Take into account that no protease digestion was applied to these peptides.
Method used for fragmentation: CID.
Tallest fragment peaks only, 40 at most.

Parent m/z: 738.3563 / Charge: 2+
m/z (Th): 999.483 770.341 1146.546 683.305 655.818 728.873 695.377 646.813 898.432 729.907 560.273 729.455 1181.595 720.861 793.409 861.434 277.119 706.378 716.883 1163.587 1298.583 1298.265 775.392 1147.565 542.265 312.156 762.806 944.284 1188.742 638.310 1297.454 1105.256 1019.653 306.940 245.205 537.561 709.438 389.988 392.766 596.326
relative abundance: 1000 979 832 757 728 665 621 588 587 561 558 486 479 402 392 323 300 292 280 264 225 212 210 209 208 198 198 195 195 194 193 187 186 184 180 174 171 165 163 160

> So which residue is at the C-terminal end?
The residue is phenylalanine (F).

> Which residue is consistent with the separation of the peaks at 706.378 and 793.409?
A gap of 87.031 fits serine (S), residue mass 87.032.

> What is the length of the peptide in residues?
It contains 12 residues.

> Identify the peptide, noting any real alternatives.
{"ETVFTKSPYQEF": "99%"}

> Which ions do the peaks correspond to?
277.119 → y2-H2O+
312.156 → b3-H2O+
560.273 → b5-H2O+
646.813 → b11-H2O++
655.818 → b11++
683.305 → y5+
706.378 → b6+
770.341 → y6+
775.392 → b7-H2O+
793.409 → b7+
898.432 → y7+
999.483 → y8+
1146.546 → y9+
1163.587 → b10-H2O+
1181.595 → b10+

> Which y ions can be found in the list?
y5, y6, y7, y8 and y9.

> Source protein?
Small ribosomal subunit protein uS5 (RPS2, P15880), residues 258 to 269.

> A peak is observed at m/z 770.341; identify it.
m/z 770.341 is due to y6+, that is, the last 6 residues (SPYQEF), charge 1+.

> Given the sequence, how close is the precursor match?
m/z (calc) = 738.3563; error = 0.0 ppm.